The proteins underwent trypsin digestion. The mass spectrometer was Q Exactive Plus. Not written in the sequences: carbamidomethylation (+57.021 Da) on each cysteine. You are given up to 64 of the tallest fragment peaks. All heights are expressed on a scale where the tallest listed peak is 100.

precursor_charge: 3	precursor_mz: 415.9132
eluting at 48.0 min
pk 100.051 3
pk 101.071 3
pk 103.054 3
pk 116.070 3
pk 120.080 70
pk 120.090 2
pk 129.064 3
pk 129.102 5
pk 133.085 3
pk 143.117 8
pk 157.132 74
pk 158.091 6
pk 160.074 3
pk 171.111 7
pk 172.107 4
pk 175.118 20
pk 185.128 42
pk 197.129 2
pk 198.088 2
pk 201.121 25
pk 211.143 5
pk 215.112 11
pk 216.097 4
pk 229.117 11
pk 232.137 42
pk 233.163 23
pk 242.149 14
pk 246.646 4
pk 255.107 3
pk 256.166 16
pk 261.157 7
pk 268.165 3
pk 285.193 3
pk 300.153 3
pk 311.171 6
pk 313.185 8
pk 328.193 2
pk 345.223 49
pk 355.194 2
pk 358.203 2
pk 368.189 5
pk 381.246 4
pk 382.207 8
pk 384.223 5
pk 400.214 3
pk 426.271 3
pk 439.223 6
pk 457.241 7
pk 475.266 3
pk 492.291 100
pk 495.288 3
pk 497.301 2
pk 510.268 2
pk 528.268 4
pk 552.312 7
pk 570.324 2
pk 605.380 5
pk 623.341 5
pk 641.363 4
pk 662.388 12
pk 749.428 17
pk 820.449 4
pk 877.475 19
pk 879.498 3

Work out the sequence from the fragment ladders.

Since the precursor at m/z 415.9132 has charge 3+, its neutral mass is 1244.718 Da.

y series, C-terminal residue first, counted from water plus a proton (19.018):
y1 175.118: +156.100 = R
y2 232.137: +57.019 = G
y3 345.223: +113.086 = L/I
y4 492.291: +147.068 = F
y5 605.380: +113.089 = L/I
y6 662.388: +57.008 = G
y7 749.428: +87.040 = S
y(n) 877.475: +128.047 = a gap that may be Q, or A + G (this step gives no order)
Difference between MH+ and the last y ion: 368.25 = an unassigned stretch

b ladder from the N-terminus, baseline proton = 1.007:
b2 185.128: +184.121 = a gap that may be A + L/I (this step gives no order)
b3 256.166: +71.038 = A
b5 426.271: +170.105 = a gap that may be A + V, or G + L/I (this step gives no order)
b6 497.301: +71.030 = A
b8 641.363: +144.062 = a gap that may be G + S (this step gives no order)

The complement of y 877.475 lies 113.09 from b 256.166: L/I
The complement of y 877.475 lies 57.01 from b 426.271: G

The steps fix [184.121 Da]ALGASGLFLGR, where a mass stands for residues that they leave open. Any L could be I.

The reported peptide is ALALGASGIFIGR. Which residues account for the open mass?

AL weighs 184.121, for the gap of 184.121.
Calculated mass 1244.724 Da; observed 1244.718 Da.

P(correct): 0.99
Fragment assignments:
| m/z | ion |
|---|---|
| 101.07 | internal-GA-CO |
| 120.08 | immonium F |
| 129.06 | internal-GA |
| 143.12 | internal-LG-CO |
| 157.13 | a2 |
| 158.09 | y1-NH3 |
| 171.11 | internal-LG |
| 175.12 | y1 |
| 185.13 | b2 |
| 198.09 | internal-GAS-H2O |
| 215.11 | y2-NH3 |
| 216.10 | internal-GAS |
| 232.14 | y2 |
| 233.16 | internal-IF-CO |
| 242.15 | internal-ALG |
| 246.65 | y4(2+) |
| 256.17 | b3 |
| 261.16 | internal-IF |
| 313.19 | internal-ALGA |
| 328.19 | y3-NH3 |
| 345.22 | y3 |
| 426.27 | b5 |
| 475.27 | y4-NH3 |
| 492.29 | y4 |
| 497.30 | b6 |
| 605.38 | y5 |
| 623.34 | b8-H2O |
| 641.36 | b8 |
| 662.39 | y6 |
| 749.43 | y7 |
| 877.48 | y9 |